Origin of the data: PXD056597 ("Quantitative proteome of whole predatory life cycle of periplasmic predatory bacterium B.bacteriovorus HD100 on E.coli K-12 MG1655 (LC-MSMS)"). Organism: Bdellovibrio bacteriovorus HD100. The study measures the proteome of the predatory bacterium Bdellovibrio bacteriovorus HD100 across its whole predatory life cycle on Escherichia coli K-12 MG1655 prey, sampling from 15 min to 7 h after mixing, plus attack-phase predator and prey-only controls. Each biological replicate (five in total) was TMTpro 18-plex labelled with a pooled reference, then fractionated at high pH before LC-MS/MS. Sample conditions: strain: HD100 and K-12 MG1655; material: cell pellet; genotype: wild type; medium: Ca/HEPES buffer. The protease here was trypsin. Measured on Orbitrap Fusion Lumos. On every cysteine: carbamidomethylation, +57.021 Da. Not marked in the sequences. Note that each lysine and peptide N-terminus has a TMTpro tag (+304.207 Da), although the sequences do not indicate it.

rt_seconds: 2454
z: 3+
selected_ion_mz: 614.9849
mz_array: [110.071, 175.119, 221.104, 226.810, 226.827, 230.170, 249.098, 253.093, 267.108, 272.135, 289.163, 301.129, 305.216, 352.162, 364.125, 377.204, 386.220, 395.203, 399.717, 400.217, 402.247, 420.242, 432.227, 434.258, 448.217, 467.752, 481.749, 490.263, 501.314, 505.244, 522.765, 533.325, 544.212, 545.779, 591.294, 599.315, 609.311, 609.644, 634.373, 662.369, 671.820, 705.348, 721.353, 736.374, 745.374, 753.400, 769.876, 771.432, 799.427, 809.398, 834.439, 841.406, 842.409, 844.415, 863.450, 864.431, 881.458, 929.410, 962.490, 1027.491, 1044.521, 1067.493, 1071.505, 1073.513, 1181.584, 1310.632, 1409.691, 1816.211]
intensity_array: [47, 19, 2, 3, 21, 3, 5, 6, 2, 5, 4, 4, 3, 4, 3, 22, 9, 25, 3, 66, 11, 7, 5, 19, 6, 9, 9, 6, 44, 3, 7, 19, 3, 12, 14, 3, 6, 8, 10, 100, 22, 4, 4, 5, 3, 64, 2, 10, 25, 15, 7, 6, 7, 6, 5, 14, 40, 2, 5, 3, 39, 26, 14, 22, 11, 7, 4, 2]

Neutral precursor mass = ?
It is 1841.933 Da, since (m/z − 1.00728) × 3 gives that value.

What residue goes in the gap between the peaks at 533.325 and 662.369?
The peaks are 129.044 apart, matching glutamate (E) with residue mass 129.043.

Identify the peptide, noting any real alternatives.
EVEHYQHDVLNR (prob. 99%)

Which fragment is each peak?
  110.071 Imm-H
  175.119 y(1)+
  249.098 int(EH-H2O)
  253.093 int(HD)
  267.108 int(EH)
  272.135 y(2)-NH3+
  289.163 y(2)+
  301.129 int(HY)
  305.216 tag ion
  352.162 int(HDV)
  377.204 y(6)++
  400.217 b(4)++
  402.247 y(3)+
  432.227 y(7)-H2O++
  434.258 b(1)+
  481.749 b(5)++
  501.314 y(4)+
  522.765 y(8)++
  533.325 b(2)+
  544.212 int(YQHD)
  545.779 b(6)++
  591.294 y(9)++
  599.315 y(5)-NH3+
  609.311 prec-NH3+++
  609.644 prec-NH3+++ M+1
  634.373 a(3)+
  662.369 b(3)+
  671.820 b(8)++
  705.348 y(11)++
  721.353 b(9)++
  736.374 y(6)-NH3+
  753.400 y(6)+
  771.432 a(4)+
  799.427 b(4)+
  863.450 y(7)-H2O+
  864.431 y(7)-NH3+
  881.458 y(7)+
  962.490 b(5)+
  1027.491 y(8)-NH3+
  1044.521 y(8)+
  1073.513 b(6)-NH3+
  1181.584 y(9)+
  1310.632 y(10)+
  1409.691 y(11)+